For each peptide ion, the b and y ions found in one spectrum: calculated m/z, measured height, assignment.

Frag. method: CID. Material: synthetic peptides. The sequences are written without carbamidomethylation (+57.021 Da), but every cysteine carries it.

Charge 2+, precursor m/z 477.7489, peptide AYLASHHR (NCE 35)
175.119=15 (y1+)
235.108=43 (b2+)
268.638=7 (y4++)
304.157=15 (y5++)
312.178=31 (y2+)
322.164=1 (b6++)
348.192=35 (b3+)
360.699=100 (y6++)
419.229=10 (b4+)
442.230=34 (y7++)
449.237=36 (y3+)
506.261=3 (b5+)
536.269=60 (y4+)
607.306=92 (y5+)
643.320=16 (b6+)
720.390=51 (y6+)
780.379=23 (b7+)
883.453=1 (y7+)

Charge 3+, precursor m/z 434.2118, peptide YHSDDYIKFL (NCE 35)
132.102=4 (y1+)
204.136=1 (y3++)
252.098=1 (b4++)
260.678=21 (y4++)
279.170=5 (y2+)
301.130=2 (b2+)
309.611=13 (b5++)
342.210=21 (y5++)
388.162=14 (b3+)
391.143=65 (b6++)
407.265=72 (y3+)
447.685=15 (b7++)
457.237=1 (y7++)
500.753=1 (y8++)
503.188=2 (b4+)
511.733=4 (b8++)
520.349=100 (y4+)
569.282=2 (y9++)
585.267=45 (b9++)
618.215=25 (b5+)
683.413=6 (y5+)
781.279=26 (b6+)
894.363=1 (b7+)
1022.458=2 (b8+)

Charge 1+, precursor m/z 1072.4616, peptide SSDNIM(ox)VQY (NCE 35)
310.140=1 (y2+)
404.141=2 (b4+)
409.208=1 (y3+)
517.225=11 (b5+)
556.244=27 (y4+)
664.261=38 (b6+)
669.328=4 (y5+)
763.329=99 (b7+)
783.371=3 (y6+)
891.388=100 (b8+)
898.398=3 (y7+)
985.430=1 (y8+)

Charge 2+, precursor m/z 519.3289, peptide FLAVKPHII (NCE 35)
240.152=1 (y4++)
245.186=10 (y2+)
261.160=54 (b2+)
280.184=1 (b5++)
304.200=1 (y5++)
328.710=1 (b6++)
332.197=33 (b3+)
353.734=1 (y6++)
382.245=3 (y3+)
389.253=47 (y7++)
397.240=16 (b7++)
431.265=12 (b4+)
445.795=20 (y8++)
453.782=55 (b8++)
479.298=22 (y4+)
559.360=1 (b5+)
607.393=27 (y5+)
656.413=1 (b6+)
706.461=28 (y6+)
777.498=100 (y7+)
793.472=33 (b7+)
890.582=2 (y8+)
906.556=2 (b8+)

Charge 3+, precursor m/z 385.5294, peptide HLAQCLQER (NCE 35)
126.079=1 (b2++)
161.597=1 (b3++)
175.119=14 (y1+)
216.614=4 (y3++)
225.627=13 (b4++)
251.150=2 (b2+)
273.156=6 (y4++)
304.162=17 (y2+)
305.642=43 (b5++)
322.187=3 (b3+)
353.171=13 (y5++)
362.184=65 (b6++)
426.213=14 (b7++)
432.220=100 (y3+)
450.246=24 (b4+)
490.735=11 (b8++)
509.261=1 (y8++)
545.304=29 (y4+)
610.277=31 (b5+)
705.335=5 (y5+)
723.361=3 (b6+)
851.419=1 (b7+)

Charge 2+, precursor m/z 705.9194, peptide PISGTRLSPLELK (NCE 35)
211.144=3 (b2+)
260.197=19 (y2+)
298.176=1 (b3+)
343.708=1 (y6++)
355.198=1 (b4+)
363.219=1 (b7++)
389.239=6 (y3+)
400.250=1 (y7++)
406.735=2 (b8++)
455.261=5 (b9++)
456.245=2 (b5+)
478.300=3 (y8++)
502.324=6 (y4+)
511.803=8 (b10++)
528.824=1 (y9++)
557.335=5 (y10++)
576.325=41 (b11++)
599.376=21 (y5+)
600.851=16 (y11++)
612.346=10 (b6+)
632.867=13 (b12++)
657.393=9 (y12++)
686.408=8 (y6+)
725.430=8 (b7+)
799.492=4 (y7+)
812.462=34 (b8+)
909.515=1 (b9+)
955.594=2 (y8+)
1022.599=21 (b10+)
1056.641=1 (y9+)
1113.663=3 (y10+)
1151.642=100 (b11+)
1200.695=22 (y11+)
1264.726=36 (b12+)
1313.779=1 (y12+)